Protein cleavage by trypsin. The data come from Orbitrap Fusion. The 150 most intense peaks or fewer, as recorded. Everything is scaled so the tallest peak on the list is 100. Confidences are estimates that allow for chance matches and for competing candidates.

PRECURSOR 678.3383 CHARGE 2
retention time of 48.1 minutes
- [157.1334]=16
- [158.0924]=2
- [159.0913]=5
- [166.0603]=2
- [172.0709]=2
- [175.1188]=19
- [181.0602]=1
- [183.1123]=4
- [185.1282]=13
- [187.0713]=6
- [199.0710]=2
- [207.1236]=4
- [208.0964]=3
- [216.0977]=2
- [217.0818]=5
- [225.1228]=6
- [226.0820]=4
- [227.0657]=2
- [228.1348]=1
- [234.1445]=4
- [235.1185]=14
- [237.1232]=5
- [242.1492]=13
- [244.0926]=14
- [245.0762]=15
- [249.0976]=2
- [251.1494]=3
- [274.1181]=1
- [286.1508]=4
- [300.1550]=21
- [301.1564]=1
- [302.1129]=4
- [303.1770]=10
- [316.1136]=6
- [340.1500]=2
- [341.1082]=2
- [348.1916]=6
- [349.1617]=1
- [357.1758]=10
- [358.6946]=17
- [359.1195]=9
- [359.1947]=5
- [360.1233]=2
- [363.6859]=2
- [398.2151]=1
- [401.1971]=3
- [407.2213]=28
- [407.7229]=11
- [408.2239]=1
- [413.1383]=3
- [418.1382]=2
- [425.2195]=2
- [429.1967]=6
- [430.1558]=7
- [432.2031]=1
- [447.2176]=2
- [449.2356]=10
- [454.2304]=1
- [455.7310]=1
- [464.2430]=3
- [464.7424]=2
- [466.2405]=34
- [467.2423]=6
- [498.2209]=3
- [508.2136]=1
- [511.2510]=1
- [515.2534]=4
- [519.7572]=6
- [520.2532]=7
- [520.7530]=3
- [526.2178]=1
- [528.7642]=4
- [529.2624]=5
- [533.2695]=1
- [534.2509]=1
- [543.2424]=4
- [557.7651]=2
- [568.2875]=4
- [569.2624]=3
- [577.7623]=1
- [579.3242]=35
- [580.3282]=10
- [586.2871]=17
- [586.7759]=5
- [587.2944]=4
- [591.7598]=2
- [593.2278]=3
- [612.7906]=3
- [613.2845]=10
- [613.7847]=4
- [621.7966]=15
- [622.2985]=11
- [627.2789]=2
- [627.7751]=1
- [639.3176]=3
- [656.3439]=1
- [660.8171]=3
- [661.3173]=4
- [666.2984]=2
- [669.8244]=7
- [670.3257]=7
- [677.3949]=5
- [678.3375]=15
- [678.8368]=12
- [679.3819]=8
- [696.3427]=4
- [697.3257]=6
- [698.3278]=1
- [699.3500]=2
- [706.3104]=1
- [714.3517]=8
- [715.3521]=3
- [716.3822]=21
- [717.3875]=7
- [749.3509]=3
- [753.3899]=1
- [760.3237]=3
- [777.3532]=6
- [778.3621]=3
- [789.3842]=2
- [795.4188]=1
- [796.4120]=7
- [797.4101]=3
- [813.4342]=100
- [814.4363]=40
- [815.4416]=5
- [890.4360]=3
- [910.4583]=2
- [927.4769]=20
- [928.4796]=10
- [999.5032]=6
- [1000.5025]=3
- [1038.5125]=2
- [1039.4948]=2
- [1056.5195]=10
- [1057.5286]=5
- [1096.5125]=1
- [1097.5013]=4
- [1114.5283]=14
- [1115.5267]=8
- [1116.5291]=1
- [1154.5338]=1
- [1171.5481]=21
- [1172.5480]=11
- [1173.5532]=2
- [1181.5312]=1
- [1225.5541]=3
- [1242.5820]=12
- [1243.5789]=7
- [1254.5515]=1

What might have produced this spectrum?
IADENPHLYQR
Probability: 99%
Close rivals: nothing close

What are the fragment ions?
a2 = 157.1334; y1-NH3 = 158.0924; y1 = 175.1188; b2 = 185.1282; int AD = 187.0713; int PH-CO = 207.1236; int EN-CO = 216.0977; int DE-CO = 217.0818; int EN-H2O = 226.0820; int DE-H2O = 227.0657; int PH = 235.1185; int EN = 244.0926; int DE = 245.0762; int HL = 251.1494; y2-NH3 = 286.1508; b3 = 300.1550; b3 13C = 301.1564; y2 = 303.1770; int ADE = 316.1136; int DEN-H2O = 341.1082; int NPH = 349.1617; y5++ = 358.6946; int DEN = 359.1195; y5++ 13C = 359.1947; int DEN 13C = 360.1233; y6++ = 407.2213; y6++ 13C = 407.7229; y6++ 13C2 = 408.2239; b4 = 429.1967; int ADEN = 430.1558; y7-NH3++ = 455.7310; y7++ = 464.2430; y7++ 13C = 464.7424; y3 = 466.2405; y3 13C = 467.2423; y8-H2O++ = 519.7572; y8-NH3++ = 520.2532; y8-NH3++ 13C = 520.7530; b5-NH3 = 526.2178; y8++ = 528.7642; y8++ 13C = 529.2624; b5 = 543.2424; y9-NH3++ = 577.7623; y4 = 579.3242; y4 13C = 580.3282; y10-H2O++ = 612.7906; y10-NH3++ = 613.2845; y10-NH3++ 13C = 613.7847; y10++ = 621.7966; y10++ 13C = 622.2985; precursor-NH3++ = 669.8244; precursor-NH3++ 13C = 670.3257; precursor++ = 678.3375; precursor++ 13C = 678.8368; y5-NH3 = 699.3500; y5 = 716.3822; y5 13C = 717.3875; b7-NH3 = 760.3237; b7 = 777.3532; b7 13C = 778.3621; y6-NH3 = 796.4120; y6-NH3 13C = 797.4101; y6 = 813.4342; y6 13C = 814.4363; y6 13C2 = 815.4416; b8 = 890.4360; y7-NH3 = 910.4583; y7 = 927.4769; y7 13C = 928.4796; y8-H2O = 1038.5125; y8-NH3 = 1039.4948; y8 = 1056.5195; y8 13C = 1057.5286; y9 = 1171.5481; y9 13C = 1172.5480; y9 13C2 = 1173.5532; y10-NH3 = 1225.5541; y10 = 1242.5820; y10 13C = 1243.5789

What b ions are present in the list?
b2, b3, b4, b5, b7 and b8.

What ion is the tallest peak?
Ion y6 is the peak at m/z 813.4342: the last 6 residues (PHLYQR), charge 1+.